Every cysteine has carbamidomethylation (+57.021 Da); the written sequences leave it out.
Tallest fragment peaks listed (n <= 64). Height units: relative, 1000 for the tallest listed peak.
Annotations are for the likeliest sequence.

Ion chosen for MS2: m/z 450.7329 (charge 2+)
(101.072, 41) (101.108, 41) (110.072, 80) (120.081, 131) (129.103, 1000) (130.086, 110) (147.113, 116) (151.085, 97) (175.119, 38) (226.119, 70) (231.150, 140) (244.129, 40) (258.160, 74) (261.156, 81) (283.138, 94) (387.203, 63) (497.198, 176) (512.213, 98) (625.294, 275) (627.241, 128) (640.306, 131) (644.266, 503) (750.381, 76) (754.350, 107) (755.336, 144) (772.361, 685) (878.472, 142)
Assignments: 129.103 -> y1-H2O, 772.361 -> y6, 625.294 -> y5, 755.336 -> y6-NH3, 120.081 -> immonium F, 640.306 -> b5, 147.113 -> y1, 130.086 -> y1-NH3, 754.350 -> b6, 512.213 -> int FQVD(na), 261.156 -> y2, 258.160 -> b2-H2O, 387.203 -> b3-NH3, 101.108 -> a1, 101.072 -> immonium Q, 244.129 -> y2-NH3
Proposed sequence: KFQVDNK with a sodium ion in place of a proton (+21.982 Da); the site is not settled (0.90)
Organism: Equus caballus | Observed mass: 899.451 Da

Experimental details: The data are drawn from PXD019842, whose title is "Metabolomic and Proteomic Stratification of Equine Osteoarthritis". Sample origin: Equus caballus. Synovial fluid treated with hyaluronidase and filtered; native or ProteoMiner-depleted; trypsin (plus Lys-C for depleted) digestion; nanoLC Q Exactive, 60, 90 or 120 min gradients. Sample details: material: synovial fluid; extract: native (no depletion). enzyme=trypsin. Which instrument? Q Exactive.